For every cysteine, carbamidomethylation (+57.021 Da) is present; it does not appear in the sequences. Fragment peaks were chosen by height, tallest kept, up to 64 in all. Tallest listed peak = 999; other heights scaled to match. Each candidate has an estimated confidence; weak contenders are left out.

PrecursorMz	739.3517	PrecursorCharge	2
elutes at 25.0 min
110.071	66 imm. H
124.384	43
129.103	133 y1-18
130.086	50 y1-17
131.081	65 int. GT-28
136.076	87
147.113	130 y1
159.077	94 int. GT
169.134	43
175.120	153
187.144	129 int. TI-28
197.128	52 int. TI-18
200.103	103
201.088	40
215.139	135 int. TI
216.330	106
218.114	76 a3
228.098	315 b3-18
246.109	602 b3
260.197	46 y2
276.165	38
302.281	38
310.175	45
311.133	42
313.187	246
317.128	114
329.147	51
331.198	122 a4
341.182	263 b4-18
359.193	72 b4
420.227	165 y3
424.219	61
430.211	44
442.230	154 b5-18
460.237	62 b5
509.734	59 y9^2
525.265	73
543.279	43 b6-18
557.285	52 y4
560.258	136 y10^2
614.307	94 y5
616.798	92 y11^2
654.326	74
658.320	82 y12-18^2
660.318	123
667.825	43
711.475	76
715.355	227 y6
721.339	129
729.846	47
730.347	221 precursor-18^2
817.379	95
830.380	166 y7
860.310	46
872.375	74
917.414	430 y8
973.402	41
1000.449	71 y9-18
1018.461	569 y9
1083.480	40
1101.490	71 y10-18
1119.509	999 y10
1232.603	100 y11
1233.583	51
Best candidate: SGTITTSDTGHCIK 0.99
Modifications: only the fixed ones
Mass error: +0.7 ppm
Backbone bonds with an ion: 11 of 13
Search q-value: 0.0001
From protein: EF2, translation elongation factor 2 (EF2, D7FZQ6)
Location: 505-518
Organism: Ectocarpus siliculosus
Observed mass: 1476.689 Da

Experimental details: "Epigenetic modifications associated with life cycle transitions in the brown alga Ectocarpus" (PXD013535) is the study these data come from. Organism of origin: Ectocarpus siliculosus. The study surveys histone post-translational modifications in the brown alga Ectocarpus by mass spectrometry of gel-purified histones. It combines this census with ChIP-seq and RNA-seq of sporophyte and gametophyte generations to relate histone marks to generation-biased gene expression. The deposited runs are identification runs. Sample conditions: strain: Ec32; material: histones from isolated nuclei; extract: acid-extracted histones, SDS-PAGE gel band, protease digest. Proteolytic enzyme: trypsin. Instrument = Q Exactive HF-X; fragmentation = HCD.